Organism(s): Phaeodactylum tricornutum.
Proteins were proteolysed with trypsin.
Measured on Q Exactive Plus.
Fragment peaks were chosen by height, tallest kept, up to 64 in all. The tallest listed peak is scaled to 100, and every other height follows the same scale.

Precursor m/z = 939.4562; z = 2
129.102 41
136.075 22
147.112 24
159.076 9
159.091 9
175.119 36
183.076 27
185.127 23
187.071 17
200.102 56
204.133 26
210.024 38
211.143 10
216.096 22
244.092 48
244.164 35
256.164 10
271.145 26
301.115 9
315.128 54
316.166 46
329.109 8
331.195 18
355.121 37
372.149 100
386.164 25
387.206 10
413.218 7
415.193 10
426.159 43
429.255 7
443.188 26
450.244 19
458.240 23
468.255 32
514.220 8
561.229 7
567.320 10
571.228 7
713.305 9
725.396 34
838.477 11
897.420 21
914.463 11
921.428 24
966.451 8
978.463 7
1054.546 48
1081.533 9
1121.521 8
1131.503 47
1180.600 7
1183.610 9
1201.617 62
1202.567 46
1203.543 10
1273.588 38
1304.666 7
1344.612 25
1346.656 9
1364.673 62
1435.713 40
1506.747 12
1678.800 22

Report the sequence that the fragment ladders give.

The 2+ precursor at m/z 939.4562 corresponds to a neutral mass of 1876.898 Da.

For the y series, read from the C-terminus and start from water plus a proton (19.018):
y1 147.112: +128.094 = K
y2 244.164: +97.052 = P
y3 331.195: +87.031 = S
y4 468.255: +137.060 = H
y5 567.320: +99.065 = V
y7 725.396: +158.076 = possibly A + S, or G + T
y8 838.477: +113.081 = L/I
y10 1054.546: +216.069 = possibly D + T, or E + S
y11 1201.617: +147.071 = F
y12 1364.673: +163.056 = Y
y13 1435.713: +71.040 = A
y14 1506.747: +71.034 = A
y15 1678.800: +172.053 = D(+57.02)
MH+ - last y ion: 199.11 = possibly A + Q

b series (read from the N-terminus; start 1.007, a proton):
b2 200.102: +199.095 = possibly A + Q
b3 372.149: +172.047 = D(+57.02)
b4 443.188: +71.039 = A
b5 514.220: +71.032 = A

The steps fix {199.095}D[Carbamidomethyl]AAYF{216.069}L{158.076}VHSPK, where a mass stands for residues that they leave open. L is written for L/I.

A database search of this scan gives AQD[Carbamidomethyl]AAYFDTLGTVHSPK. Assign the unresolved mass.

The gap of 199.095 is AQ, calculated 199.096.
The gap of 216.069 is DT, calculated 216.075.
The gap of 158.076 is GT, calculated 158.069.
Calculated mass 1876.896 Da; observed 1876.898 Da.

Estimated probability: 0.90
Explained peaks: 129.102 -> y1-H2O, 136.075 -> Y immonium, 147.112 -> y1, 159.076 -> internal-GT, 183.076 -> b2-NH3, 200.102 -> b2, 216.096 -> internal-D[Carbamidomethyl]A-CO, 244.092 -> internal-D[Carbamidomethyl]A, 244.164 -> y2, 301.115 -> internal-QD[Carbamidomethyl], 315.128 -> internal-D[Carbamidomethyl]AA, 331.195 -> y3, 355.121 -> b3-NH3, 372.149 -> b3, 415.193 -> a4, 426.159 -> b4-NH3, 443.188 -> b4, 450.244 -> y4-H2O, 468.255 -> y4, 514.220 -> b5, 567.320 -> y5, 725.396 -> y7, 838.477 -> y8, 1054.546 -> y10, 1183.610 -> y11-H2O, 1201.617 -> y11, 1346.656 -> y12-H2O, 1364.673 -> y12, 1435.713 -> y13, 1506.747 -> y14, 1678.800 -> y15